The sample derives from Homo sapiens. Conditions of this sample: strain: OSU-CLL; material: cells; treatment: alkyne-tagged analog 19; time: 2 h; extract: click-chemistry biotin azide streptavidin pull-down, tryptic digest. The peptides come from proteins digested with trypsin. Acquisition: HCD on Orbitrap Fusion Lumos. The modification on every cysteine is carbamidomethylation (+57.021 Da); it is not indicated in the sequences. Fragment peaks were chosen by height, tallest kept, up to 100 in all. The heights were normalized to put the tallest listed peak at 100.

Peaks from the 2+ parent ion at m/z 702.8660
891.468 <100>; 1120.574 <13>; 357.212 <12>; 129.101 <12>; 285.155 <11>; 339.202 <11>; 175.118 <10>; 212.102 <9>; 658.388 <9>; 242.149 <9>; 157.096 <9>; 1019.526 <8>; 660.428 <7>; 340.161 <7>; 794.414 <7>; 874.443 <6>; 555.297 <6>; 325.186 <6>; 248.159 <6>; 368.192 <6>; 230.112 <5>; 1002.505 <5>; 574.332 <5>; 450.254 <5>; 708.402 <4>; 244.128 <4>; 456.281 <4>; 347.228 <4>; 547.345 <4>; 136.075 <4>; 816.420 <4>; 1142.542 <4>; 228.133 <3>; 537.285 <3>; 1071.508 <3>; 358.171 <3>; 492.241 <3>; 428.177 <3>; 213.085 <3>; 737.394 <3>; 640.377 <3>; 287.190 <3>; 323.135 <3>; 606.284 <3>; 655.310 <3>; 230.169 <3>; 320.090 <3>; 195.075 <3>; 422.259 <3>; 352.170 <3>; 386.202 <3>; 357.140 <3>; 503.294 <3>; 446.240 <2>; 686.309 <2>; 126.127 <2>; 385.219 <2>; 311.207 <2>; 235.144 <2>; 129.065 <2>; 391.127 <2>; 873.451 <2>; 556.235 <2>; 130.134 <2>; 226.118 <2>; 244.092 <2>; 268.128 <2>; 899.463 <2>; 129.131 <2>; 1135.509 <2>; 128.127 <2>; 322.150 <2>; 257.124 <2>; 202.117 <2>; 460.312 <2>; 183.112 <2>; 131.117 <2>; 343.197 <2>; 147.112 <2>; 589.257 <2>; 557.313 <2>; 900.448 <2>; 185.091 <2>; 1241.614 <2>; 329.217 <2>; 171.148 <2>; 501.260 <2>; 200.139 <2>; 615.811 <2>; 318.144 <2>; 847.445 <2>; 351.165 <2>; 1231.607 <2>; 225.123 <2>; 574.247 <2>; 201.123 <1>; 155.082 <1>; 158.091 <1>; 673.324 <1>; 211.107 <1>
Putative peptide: [Carbamyl]-IQTQPGYANTLR (prob. 90%)
PTMs: carbamylation on the N-terminus; Monoisotopic mass: 1403.7157 Da; Precursor mass error: +1.2 ppm; Explained intensity: 53%; Organism: Homo sapiens; Observed mass: 1403.717 Da
Peak assignments: a1 (129.10), immonium Y (136.08), internal-PG (155.08), b1 (157.10), y1-NH3 (158.09), y1 (175.12), internal-QT-CO (202.12), internal-QT-H2O (212.10), internal-QP (226.12), internal-QT (230.11), b2-NH3 (268.13), b2 (285.16), internal-PGY (318.14), internal-QTQ-H2O (340.16), internal-QTQ (358.17), b3-H2O (368.19), b3 (386.20), y8 2+ (446.24), y9-H2O 2+ (501.26), y4 (503.29), y5 (574.33), y11-H2O 2+ (615.81), y6 (737.39), y7 (794.41), y8-H2O (873.45), y8-NH3 (874.44), y8 (891.47), y9-NH3 (1002.51), y9 (1019.53), y10 (1120.57), y11-NH3 (1231.61)